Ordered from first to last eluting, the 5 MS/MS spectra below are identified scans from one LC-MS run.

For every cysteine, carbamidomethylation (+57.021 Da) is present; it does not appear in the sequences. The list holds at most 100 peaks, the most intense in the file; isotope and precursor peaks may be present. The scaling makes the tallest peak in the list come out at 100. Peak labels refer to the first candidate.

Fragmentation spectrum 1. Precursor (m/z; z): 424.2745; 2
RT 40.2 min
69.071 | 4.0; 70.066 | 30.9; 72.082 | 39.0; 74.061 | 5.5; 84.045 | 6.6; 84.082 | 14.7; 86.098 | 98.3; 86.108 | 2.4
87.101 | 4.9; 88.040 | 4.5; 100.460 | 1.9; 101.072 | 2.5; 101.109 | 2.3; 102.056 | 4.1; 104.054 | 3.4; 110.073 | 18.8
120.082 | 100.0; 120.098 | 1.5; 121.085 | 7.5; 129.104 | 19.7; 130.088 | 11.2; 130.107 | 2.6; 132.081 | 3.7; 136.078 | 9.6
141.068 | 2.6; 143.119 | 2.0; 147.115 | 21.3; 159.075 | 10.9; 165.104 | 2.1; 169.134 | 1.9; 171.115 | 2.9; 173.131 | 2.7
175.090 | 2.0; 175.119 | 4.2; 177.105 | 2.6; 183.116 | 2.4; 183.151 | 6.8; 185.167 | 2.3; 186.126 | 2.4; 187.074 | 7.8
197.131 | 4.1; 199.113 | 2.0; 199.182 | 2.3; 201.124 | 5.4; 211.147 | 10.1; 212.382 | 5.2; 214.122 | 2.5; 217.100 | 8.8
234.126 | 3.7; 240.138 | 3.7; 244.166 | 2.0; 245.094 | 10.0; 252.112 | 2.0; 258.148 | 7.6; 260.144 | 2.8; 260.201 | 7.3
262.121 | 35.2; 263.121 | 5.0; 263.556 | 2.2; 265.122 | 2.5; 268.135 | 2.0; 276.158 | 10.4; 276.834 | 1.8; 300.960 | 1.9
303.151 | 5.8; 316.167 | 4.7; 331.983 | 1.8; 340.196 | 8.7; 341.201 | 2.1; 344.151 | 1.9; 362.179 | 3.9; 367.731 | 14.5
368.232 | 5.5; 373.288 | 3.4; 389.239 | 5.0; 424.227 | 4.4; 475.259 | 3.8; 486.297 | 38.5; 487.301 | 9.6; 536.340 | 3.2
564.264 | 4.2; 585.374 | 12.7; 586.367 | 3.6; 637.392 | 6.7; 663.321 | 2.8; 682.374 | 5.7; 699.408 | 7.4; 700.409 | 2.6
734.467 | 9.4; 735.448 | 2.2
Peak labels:
  86.098 immonium L/I
  70.066 immonium P
  147.115 y(1)
  129.104 y(1)-18
  84.082 immonium K-17
  367.731 y(6)^2+
  130.088 y(1)-17
  211.147 b(2)
  136.078 immonium Y
  734.467 y(6)
  260.201 y(2)
  183.151 a(2)
  637.392 y(5)
  74.061 immonium T
  368.232 y(6)^2+ M+1
  87.101 immonium L/I M+1
  475.259 b(4)
  373.288 y(3)
  536.340 y(4)
  130.107 y(1)-18 M+1
  101.109 immonium K
Top hit: IPTYLLK
Probability correct: 85%
Modifications: none; Order taken from the database: none

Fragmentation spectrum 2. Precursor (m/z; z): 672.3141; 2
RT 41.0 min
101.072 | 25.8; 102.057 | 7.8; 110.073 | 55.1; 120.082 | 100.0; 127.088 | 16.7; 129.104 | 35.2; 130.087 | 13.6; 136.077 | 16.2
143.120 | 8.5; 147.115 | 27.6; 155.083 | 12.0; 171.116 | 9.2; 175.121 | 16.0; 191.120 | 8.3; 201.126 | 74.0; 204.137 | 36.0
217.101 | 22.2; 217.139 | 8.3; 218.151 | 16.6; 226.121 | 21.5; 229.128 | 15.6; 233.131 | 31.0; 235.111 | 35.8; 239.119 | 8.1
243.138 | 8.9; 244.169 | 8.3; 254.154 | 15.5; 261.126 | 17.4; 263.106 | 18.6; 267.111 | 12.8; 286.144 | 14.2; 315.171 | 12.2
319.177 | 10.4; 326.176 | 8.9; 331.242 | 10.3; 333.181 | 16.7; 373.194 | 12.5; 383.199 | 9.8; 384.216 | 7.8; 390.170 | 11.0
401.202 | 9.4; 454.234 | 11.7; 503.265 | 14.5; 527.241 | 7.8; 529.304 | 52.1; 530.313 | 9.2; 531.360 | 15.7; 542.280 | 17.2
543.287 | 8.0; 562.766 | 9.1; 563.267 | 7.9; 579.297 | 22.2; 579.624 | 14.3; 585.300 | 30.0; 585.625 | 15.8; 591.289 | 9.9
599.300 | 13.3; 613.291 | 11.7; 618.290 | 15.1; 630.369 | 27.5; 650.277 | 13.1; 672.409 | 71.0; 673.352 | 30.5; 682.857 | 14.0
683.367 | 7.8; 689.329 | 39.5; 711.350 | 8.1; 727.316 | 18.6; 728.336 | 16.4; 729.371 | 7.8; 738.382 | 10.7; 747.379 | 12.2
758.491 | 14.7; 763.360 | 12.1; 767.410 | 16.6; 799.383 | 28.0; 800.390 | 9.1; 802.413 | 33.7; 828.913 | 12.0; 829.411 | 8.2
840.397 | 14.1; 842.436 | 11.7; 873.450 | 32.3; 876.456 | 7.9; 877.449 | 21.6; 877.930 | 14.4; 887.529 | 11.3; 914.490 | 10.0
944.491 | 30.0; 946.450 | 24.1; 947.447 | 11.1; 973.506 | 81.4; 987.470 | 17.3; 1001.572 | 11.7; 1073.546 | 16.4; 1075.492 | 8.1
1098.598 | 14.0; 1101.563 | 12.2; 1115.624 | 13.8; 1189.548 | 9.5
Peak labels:
  120.082 immonium F
  799.383 y(6)
  946.450 y(7)
  727.316 b(7)-18
  127.088 a(2)
  728.336 y(5)
  136.077 immonium Y
  175.121 y(1)
  599.300 y(4)
  155.083 b(2)
  947.447 y(7) M+1
  1189.548 y(9)
  800.390 y(6) M+1
  1075.492 y(8)
  102.057 immonium E
Top hit: GPNEFAEFYNR
Probability correct: 95%
Modifications: none; Order taken from the database: G1-P2, F8-N10

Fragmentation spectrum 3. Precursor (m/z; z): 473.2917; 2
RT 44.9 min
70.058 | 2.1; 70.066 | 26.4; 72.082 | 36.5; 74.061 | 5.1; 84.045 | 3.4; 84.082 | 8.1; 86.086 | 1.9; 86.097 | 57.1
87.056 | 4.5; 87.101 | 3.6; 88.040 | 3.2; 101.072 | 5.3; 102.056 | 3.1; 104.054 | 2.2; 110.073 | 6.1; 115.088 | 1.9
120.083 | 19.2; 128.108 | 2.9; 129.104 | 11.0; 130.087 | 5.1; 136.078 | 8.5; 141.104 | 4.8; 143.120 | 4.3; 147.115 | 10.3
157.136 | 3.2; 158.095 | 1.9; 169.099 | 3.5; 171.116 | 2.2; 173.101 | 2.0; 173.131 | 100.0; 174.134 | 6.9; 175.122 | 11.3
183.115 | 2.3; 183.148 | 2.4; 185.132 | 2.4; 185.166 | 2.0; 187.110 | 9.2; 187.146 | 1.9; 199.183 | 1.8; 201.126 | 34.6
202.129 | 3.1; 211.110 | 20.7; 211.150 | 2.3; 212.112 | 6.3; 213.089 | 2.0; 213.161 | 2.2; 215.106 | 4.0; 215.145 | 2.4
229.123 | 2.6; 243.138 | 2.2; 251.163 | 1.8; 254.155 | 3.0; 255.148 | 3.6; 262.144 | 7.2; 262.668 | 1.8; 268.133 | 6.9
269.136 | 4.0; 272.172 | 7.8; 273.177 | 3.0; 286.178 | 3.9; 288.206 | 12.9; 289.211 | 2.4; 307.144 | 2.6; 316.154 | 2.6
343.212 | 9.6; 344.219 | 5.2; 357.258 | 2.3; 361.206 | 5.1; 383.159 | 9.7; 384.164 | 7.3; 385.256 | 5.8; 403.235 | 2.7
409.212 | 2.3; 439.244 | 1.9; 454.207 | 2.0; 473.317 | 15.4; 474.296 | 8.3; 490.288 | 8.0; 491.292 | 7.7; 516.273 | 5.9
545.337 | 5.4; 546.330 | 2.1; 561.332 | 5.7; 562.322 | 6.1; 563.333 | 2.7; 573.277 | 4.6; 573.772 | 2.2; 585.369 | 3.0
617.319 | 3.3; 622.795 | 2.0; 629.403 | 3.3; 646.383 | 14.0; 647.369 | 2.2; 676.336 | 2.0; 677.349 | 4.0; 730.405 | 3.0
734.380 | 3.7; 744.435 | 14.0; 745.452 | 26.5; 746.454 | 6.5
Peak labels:
  173.131 a(2)
  86.097 immonium L/I
  72.082 immonium V
  201.126 b(2)
  745.452 y(7)
  646.383 y(6)
  129.104 y(1)-18
  147.115 y(1)
  187.110 int. VD-28
  84.082 immonium K-17
  262.144 y(2)
  174.134 a(2) M+1
  746.454 y(7) M+1
  545.337 y(5)
  74.061 immonium T
  130.087 y(1)-17
  361.206 y(3)
  215.106 int. VD
  286.178 int. TAL
  87.101 immonium L/I M+1
  157.136 int. AL-28
  88.040 immonium D
  202.129 b(2) M+1
  585.369 b(6)
  185.132 int. AL
  183.115 b(2)-18
  213.161 int. IV
  185.166 int. IV-28
Top hit: SIVTALVDK
Probability correct: 99%
Modifications: none; Order taken from the database: S1-I2, A5-L6

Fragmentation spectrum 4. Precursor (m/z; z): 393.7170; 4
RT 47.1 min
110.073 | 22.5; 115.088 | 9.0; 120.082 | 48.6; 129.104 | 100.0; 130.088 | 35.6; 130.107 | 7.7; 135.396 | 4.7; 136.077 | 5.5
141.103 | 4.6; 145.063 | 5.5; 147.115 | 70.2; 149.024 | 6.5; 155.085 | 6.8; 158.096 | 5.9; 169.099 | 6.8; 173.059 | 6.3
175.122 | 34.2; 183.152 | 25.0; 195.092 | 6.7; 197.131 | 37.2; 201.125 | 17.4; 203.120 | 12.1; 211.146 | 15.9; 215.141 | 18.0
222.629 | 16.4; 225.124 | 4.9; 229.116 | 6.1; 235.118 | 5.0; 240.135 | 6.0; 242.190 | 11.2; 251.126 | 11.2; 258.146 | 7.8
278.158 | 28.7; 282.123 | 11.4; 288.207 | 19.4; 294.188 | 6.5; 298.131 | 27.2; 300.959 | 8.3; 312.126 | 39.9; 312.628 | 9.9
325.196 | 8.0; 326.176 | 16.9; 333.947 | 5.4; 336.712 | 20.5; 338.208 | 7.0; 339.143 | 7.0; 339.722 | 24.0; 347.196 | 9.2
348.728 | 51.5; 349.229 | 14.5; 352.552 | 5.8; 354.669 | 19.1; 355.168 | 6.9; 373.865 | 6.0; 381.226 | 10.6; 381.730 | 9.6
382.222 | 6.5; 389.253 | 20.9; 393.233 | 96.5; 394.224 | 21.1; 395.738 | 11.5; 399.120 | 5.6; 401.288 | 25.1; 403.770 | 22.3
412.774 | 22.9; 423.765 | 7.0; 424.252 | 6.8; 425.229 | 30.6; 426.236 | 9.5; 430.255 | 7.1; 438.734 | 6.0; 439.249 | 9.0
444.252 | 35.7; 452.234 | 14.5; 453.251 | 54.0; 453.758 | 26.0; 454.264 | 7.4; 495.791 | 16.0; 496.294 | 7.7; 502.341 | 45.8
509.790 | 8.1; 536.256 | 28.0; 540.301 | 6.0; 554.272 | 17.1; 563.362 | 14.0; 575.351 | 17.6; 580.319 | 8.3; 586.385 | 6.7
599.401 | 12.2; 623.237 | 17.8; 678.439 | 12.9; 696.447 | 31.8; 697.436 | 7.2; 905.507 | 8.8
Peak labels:
  129.104 y(1)-18
  147.115 y(1)
  453.251 b(9)^2+
  120.082 immonium F
  444.252 b(9)-18^2+
  130.088 y(1)-17
  425.229 y(3)
  278.158 y(2)
  536.256 y(4)-18
  110.073 immonium H
  554.272 y(4)
  326.176 int. PLD
  452.234 b(5)
  395.738 b(8)^2+
  282.123 b(3)
  426.236 y(3) M+1
  905.507 b(9)
  580.319 b(6)
  509.790 b(10)^2+
  130.107 y(1)-18 M+1
  339.143 b(4)
  145.063 b(2)
Top hit: SGHGLKPLDIEFMK
Probability correct: 99%
Modifications: none; Order taken from the database: S1-G2, P7-L8

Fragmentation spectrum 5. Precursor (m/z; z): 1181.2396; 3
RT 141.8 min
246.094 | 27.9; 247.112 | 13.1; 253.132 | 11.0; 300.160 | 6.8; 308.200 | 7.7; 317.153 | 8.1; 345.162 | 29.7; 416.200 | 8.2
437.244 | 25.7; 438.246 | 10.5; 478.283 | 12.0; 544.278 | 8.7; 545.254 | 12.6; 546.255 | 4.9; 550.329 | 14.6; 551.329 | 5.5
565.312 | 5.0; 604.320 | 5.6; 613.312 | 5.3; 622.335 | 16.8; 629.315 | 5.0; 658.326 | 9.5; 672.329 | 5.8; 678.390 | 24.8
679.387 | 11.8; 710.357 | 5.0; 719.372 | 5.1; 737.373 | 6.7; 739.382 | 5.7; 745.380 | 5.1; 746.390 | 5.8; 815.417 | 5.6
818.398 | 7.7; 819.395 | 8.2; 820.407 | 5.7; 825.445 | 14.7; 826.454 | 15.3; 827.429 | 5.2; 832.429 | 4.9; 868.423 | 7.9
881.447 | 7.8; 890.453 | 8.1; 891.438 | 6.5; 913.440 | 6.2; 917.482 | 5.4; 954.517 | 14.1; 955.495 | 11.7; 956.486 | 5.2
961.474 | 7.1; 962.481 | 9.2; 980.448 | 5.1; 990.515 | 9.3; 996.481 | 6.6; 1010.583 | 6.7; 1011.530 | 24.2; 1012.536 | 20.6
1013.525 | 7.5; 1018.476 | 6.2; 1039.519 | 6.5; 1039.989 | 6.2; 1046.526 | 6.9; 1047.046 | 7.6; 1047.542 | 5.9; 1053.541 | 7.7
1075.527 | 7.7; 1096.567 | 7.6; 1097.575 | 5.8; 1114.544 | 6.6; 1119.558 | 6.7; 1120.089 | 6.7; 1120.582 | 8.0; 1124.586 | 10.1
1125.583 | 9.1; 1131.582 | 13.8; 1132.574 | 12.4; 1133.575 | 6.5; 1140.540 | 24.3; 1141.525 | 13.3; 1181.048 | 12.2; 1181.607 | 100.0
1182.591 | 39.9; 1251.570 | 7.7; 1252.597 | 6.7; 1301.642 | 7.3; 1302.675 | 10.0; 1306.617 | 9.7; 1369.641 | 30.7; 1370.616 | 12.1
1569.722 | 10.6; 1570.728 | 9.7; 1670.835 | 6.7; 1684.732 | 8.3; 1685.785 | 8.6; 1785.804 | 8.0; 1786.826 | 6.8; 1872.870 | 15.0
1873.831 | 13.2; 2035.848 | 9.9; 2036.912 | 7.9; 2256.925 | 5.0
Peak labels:
  1369.641 y(13)
  345.162 b(3)
  246.094 b(2)
  1140.540 y(11)
  622.335 y(6)
  1872.870 y(18)
  478.283 y(4)
  253.132 y(2)
  1569.722 y(15)
  1570.728 y(15) M+1
  1306.617 b(12)
  658.326 b(6)
  1684.732 y(16)
  416.200 b(4)
  1785.804 y(17)
  1251.570 y(12)-17
  300.160 int. VAE
  737.373 y(7)
  996.481 y(9)
  913.440 b(9)-18
  1018.476 y(19)^2+
  604.320 y(6)-18
  565.312 y(5)
Top hit: NMVAELSSVFLDSLYSTDTVTQGSQMN[+0.9840]GSPKPH
Probability correct: 90%
Modifications: deamidation on N27; Order taken from the database: N1-M2, E5-L6, S7-D12, S13-L14, T19-V20, T21-Q22, G23-S24, Q25-M26, P30-K31, P32-H33

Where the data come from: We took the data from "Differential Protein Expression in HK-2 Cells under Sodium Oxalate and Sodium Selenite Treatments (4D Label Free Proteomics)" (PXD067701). Sample source (organism): Homo sapiens. Protein digestion was performed with trypsin. Instrument: Q Exactive (fragmentation by HCD).